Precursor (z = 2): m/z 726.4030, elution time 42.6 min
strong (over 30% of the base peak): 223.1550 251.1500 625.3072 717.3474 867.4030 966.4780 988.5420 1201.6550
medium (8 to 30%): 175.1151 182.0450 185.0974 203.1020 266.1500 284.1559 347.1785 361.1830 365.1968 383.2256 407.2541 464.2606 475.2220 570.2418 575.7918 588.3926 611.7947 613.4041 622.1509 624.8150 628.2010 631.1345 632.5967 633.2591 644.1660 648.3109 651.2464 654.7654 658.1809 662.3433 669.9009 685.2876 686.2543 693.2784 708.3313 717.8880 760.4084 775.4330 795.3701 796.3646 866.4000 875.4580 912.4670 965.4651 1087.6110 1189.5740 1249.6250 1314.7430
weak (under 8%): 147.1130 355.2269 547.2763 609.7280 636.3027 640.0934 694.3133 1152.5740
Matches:
1. HLNVLDTAIQTAR, highly likely
Monoisotopic mass: 1450.7892 Da
Precursor mass error: +1.5 ppm
Cleavages seen: 5 of 12
Taxon: Toxoplasma gondii
Order not fixed by the main ion series: D6-R13
Interpreted peaks:
875.4580 → y8
988.5420 → y9
1087.6110 → y10
1201.6550 → y11
1314.7430 → y12
251.1500 → b2
365.1968 → b3
464.2606 → b4
347.1785 → b3-H2O
223.1550 → a2
717.8880 → parent-NH3++

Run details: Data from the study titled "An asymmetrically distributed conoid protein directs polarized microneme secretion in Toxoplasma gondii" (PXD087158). Sample from Toxoplasma gondii ME49. Recorded for this sample: extract: streptavidin enrichment of biotinylated proteins, in-gel tryptic digest. Digestion enzyme: trypsin.